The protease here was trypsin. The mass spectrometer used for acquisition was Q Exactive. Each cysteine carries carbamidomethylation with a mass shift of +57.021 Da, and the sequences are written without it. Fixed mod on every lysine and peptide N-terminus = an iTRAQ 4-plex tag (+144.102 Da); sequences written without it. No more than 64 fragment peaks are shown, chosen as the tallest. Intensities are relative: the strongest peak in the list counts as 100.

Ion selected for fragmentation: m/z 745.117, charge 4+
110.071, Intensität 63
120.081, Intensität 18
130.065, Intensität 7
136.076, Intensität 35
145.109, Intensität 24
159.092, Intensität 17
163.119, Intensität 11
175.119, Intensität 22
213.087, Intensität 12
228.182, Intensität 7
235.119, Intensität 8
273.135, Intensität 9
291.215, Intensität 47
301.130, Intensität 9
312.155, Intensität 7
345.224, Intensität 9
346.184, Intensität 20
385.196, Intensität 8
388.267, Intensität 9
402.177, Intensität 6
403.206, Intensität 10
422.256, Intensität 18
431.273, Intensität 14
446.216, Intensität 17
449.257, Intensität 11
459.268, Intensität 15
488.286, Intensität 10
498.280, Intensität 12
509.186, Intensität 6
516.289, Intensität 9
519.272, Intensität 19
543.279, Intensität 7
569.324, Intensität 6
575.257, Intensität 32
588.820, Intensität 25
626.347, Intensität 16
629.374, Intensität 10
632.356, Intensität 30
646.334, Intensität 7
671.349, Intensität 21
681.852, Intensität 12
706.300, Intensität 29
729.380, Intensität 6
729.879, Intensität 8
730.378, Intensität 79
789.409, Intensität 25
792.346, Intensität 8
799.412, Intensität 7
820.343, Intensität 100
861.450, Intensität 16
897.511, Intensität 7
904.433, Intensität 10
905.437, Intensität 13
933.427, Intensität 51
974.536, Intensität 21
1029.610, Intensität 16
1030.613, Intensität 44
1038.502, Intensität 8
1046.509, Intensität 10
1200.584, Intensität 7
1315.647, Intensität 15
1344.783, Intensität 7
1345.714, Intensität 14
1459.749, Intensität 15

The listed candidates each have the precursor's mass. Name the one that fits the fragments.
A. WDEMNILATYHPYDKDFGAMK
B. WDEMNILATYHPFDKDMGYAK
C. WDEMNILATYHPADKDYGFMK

Chosen: C (WDEMNILATYHPADKDYGFMK).

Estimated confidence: very high
Peak annotations: 110.071 imm. H | 120.081 imm. F | 136.076 imm. Y | 145.109 intact tag | 159.092 imm. W | 235.119 internal HP | 273.135 internal YH-CO | 291.215 y1 | 301.130 internal YH | 402.177 internal TYH | 422.256 y2 | 446.216 b2 | 459.268 internal ADK | 569.324 y3 | 575.257 b3 | 588.820 y7^2+ | 626.347 y4 | 646.334 y8^2+ | 671.349 internal PADKD | 681.852 y9^2+ | 706.300 b4 | 730.378 y10^2+ | 789.409 y5 | 792.346 a5 | 820.343 b5 | 904.433 y6 | 905.437 a6 | 933.427 b6 | 1046.509 b7 | 1200.584 b9-H2O | 1459.749 y10